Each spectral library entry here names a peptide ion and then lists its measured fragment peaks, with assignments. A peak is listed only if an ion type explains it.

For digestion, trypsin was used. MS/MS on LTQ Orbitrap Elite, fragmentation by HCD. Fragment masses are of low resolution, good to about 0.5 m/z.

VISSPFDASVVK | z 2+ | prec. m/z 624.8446
- 129.12, 4 [y1-H2O]
- 147.09, 6 [y1]
- 185.15, 89 [a2]
- 213.19, 33 [b2]
- 246.23, 3 [y2]
- 282.19, 6 [b3-H2O]
- 300.18, 8 [b3]
- 345.13, 5 [y3]
- 369.17, 9 [b4-H2O]
- 370.17, 2 [b4-H2O+i]
- 431.86, 33 [y8(2+)]
- 475.39, 6 [y9(2+)]
- 503.31, 8 [y5]
- 504.31, 2 [y5+i]
- 618.38, 3 [y6]
- 765.50, 4 [y7]
- 862.57, 34 [y8]
- 863.51, 14 [y8+i]
- 949.54, 13 [y9]
- 950.52, 5 [y9+i]
- 1018.56, 4 [y10-H2O]
- 1036.58, 100 [y10]
- 1037.58, 45 [y10+i]
- 1149.73, 4 [y11]
Assignment confidence: 0.99

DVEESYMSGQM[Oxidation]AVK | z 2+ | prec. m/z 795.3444
- 135.99, 11 [imm. Y]
- 147.07, 18 [y1]
- 187.08, 100 [a2]
- 215.07, 54 [b2]
- 229.13, 8 [y2-NH3]
- 246.12, 7 [y2]
- 344.12, 28 [b3]
- 445.18, 10 [a4]
- 464.17, 16 [y4]
- 473.12, 23 [b4]
- 474.19, 8 [b4+i]
- 542.34, 20 [b5-H2O]
- 560.27, 13 [b5]
- 649.41, 25 [y6]
- 705.40, 14 [b6-H2O]
- 736.45, 57 [y7]
- 737.52, 13 [y7+i]
- 867.43, 58 [y8]
- 868.38, 16 [y8+i]
- 1030.55, 33 [y9]
- 1031.58, 11 [y9+i]
- 1099.51, 11 [y10-H2O]
- 1117.53, 51 [y10]
- 1118.60, 18 [y10+i]
- 1246.62, 23 [y11]
- 1247.65, 12 [y11+i]
- 1375.66, 10 [y12]
Assignment confidence: 0.99

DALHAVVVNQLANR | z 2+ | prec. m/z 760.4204
- 159.02, 4 [a2]
- 175.16, 7 [y1]
- 187.09, 9 [b2]
- 289.20, 4 [y2]
- 300.12, 6 [b3]
- 360.19, 8 [y3]
- 409.24, 25 [a4]
- 437.18, 55 [b4]
- 438.21, 7 [b4+i]
- 473.37, 7 [y4]
- 480.25, 12 [a5]
- 508.31, 59 [b5]
- 509.17, 12 [b5+i]
- 579.36, 7 [a6]
- 601.28, 7 [y5]
- 607.35, 36 [b6]
- 608.27, 7 [b6+i]
- 610.98, 66 [y11(2+)]
- 667.52, 7 [y12(2+)]
- 703.11, 8 [y13(2+)]
- 706.33, 18 [b7]
- 707.51, 4 [b7+i]
- 715.40, 27 [y6]
- 716.35, 9 [y6+i]
- 805.43, 6 [b8]
- 814.56, 43 [y7]
- 815.54, 11 [y7+i]
- 913.57, 66 [y8]
- 914.60, 22 [y8+i]
- 1012.66, 91 [y9]
- 1013.61, 29 [y9+i]
- 1066.60, 4 [y10-NH3]
- 1083.67, 100 [y10]
- 1084.68, 39 [y10+i]
- 1220.75, 20 [y11]
- 1221.72, 10 [y11+i]
Assignment confidence: 0.99